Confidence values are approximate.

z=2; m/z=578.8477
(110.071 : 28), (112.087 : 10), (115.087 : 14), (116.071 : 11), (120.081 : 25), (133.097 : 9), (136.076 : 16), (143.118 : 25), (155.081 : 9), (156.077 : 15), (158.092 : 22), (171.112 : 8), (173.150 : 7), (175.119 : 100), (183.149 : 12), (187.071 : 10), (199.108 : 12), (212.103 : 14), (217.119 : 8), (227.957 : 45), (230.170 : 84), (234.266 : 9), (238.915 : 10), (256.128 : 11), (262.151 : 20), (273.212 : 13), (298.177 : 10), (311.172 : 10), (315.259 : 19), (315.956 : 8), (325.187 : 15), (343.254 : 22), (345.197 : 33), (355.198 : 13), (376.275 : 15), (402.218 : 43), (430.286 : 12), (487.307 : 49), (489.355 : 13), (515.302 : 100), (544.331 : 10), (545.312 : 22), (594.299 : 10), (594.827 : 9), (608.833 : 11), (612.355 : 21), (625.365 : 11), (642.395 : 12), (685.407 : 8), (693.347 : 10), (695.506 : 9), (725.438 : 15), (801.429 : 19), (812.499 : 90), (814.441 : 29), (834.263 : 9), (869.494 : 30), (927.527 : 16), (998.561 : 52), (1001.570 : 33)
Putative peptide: [+229.1629]-DGLPISGLR, probability 0.99
Modified residues: a TMT 6/10/11-plex tag on the N-terminus | Chemical formula: C48[13C]4H90N13[15N]O15 | Theoretical neutral mass: 1155.6815 Da | Matched intensity: 48% | Residues the ladder does not order: S6-G7
Peak annotations:
  175.119 y1
  515.302 b3
  812.499 y8
  230.170 tag ion
  487.307 a3
  402.218 b2
  345.197 b1
  869.494 b7
  158.092 y1-NH3
  612.355 b4
  725.438 b5
  355.198 int. PISG
  642.395 y6
  625.365 y6-NH3
  112.087 imm(R-NH3)
  298.177 int. PIS

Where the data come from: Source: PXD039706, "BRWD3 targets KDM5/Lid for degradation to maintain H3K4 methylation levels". The sample originates from Drosophila melanogaster. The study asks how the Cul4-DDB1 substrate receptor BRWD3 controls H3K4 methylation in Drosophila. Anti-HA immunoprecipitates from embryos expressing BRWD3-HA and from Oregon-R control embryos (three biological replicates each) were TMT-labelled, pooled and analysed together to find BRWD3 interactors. Sample conditions: material: embryos; time: 18-24 h after egg laying; extract: anti-HA immunoprecipitation; mixed conditions: BRWD3-HA IP and Oregon-R control IP, 3 replicates each. The protease here was trypsin. Peptides were fragmented with HCD and the spectra were recorded on Orbitrap Fusion.